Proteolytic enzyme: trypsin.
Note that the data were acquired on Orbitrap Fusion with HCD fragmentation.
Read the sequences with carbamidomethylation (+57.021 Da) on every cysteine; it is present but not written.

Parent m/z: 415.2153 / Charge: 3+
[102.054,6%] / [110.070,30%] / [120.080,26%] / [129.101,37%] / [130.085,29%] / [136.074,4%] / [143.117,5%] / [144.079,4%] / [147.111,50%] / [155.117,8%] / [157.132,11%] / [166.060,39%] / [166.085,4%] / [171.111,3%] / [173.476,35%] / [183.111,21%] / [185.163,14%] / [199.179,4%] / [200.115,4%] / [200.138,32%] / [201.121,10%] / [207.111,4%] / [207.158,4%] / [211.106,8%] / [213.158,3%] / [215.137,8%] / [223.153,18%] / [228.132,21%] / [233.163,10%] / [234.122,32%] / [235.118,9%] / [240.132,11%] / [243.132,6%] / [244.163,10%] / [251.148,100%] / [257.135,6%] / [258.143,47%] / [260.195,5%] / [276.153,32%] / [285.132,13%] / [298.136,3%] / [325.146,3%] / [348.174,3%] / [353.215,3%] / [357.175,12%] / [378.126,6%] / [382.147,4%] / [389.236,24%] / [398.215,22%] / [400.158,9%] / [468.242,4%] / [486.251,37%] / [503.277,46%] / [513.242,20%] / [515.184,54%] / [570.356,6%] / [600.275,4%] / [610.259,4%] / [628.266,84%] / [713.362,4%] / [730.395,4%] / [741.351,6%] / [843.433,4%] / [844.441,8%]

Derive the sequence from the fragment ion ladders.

A neutral mass of 1242.624 Da follows from the precursor at m/z 415.2153 with charge 3+.

Reading from the C-terminal end, the y series starts at water plus a proton (19.018):
y1 147.111: +128.093 = K
y2 276.153: +129.042 = E
y3 389.236: +113.083 = L/I
y4 503.277: +114.041 = N
How far from the last y ion to MH+? 740.35 = an unresolved gap

Take a proton (1.007) as the start and read the b series from the N-terminus:
b2 251.148: +250.141 = a gap consistent with H + L/I
b3 398.215: +147.067 = F
b4 513.242: +115.027 = D
b5 628.266: +115.024 = D
b6 741.351: +113.085 = L/I

Sequence with mass gaps: (250.141 Da)FDDLNLEK. Read L as L or I.

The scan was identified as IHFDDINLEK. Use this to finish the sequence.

Gap 250.141 -> IH (250.143)
Peptide mass: 1242.624 Da (calculated).

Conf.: 0.99
What each peak is: Imm-E at 102.054, Imm-H at 110.070, Imm-F at 120.080, y1-H2O at 129.101, y1-NH3 at 130.085, y1 at 147.111, int IN-CO at 200.138, int LE-CO at 215.137, a2 at 223.153, int IN at 228.132, int LE at 243.132, b2 at 251.148, y2-H2O at 258.143, y2 at 276.153, int HF at 285.132, int NLE at 357.175, int FDD at 378.126, y3 at 389.236, b3 at 398.215, int HFD at 400.158, y4-NH3 at 486.251, y4 at 503.277, b4 at 513.242, int HFDD at 515.184, a5 at 600.275, b5-H2O at 610.259, b5 at 628.266, b6 at 741.351